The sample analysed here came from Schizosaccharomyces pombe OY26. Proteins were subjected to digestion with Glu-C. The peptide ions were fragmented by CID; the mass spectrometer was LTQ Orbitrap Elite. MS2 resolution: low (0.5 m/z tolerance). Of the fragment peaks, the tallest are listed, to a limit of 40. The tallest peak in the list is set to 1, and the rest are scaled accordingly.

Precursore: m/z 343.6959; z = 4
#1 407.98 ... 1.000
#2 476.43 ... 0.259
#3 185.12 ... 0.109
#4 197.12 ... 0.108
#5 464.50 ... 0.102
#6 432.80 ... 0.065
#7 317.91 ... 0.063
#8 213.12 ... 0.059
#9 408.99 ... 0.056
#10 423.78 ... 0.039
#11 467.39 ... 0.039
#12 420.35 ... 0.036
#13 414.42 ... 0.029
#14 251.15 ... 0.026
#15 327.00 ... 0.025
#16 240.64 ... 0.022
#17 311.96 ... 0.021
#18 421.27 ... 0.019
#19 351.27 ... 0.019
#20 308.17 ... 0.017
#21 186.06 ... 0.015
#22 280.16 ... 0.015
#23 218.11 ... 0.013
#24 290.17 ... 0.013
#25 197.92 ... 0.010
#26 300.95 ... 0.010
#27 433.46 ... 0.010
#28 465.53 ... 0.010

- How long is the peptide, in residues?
  Its length is 12 residues.

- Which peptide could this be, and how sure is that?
  LHGISYTPKKVE
Estimated probability: 99%
Close rivals: none close

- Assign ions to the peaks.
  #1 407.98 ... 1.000 ?
#2 476.43 ... 0.259 y8(2+)
#3 185.12 ... 0.109 ?
#4 197.12 ... 0.108 ?
#5 464.50 ... 0.102 ?
#6 432.80 ... 0.065 y7(2+)
#7 317.91 ... 0.063 ?
#8 213.12 ... 0.059 ?
#9 408.99 ... 0.056 ?
#10 423.78 ... 0.039 ?
#11 467.39 ... 0.039 ?
#12 420.35 ... 0.036 ?
#13 414.42 ... 0.029 ?
#14 251.15 ... 0.026 b2
#15 327.00 ... 0.025 ?
#16 240.64 ... 0.022 ?
#17 311.96 ... 0.021 ?
#18 421.27 ... 0.019 ?
#19 351.27 ... 0.019 ?
#20 308.17 ... 0.017 ?
#21 186.06 ... 0.015 ?
#22 280.16 ... 0.015 ?
#23 218.11 ... 0.013 ?
#24 290.17 ... 0.013 ?
#25 197.92 ... 0.010 ?
#26 300.95 ... 0.010 ?
#27 433.46 ... 0.010 ?
#28 465.53 ... 0.010 ?

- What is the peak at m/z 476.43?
  You are looking at y8(2+) at m/z 476.43, which corresponds to the last 8 residues (SYTPKKVE), charge 2+.

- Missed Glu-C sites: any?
  No, none.

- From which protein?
  Cytochrome b-c1 complex subunit 2, mitochondrial (qcr2, P78761), residues 18 to 29.

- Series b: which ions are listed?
  b2.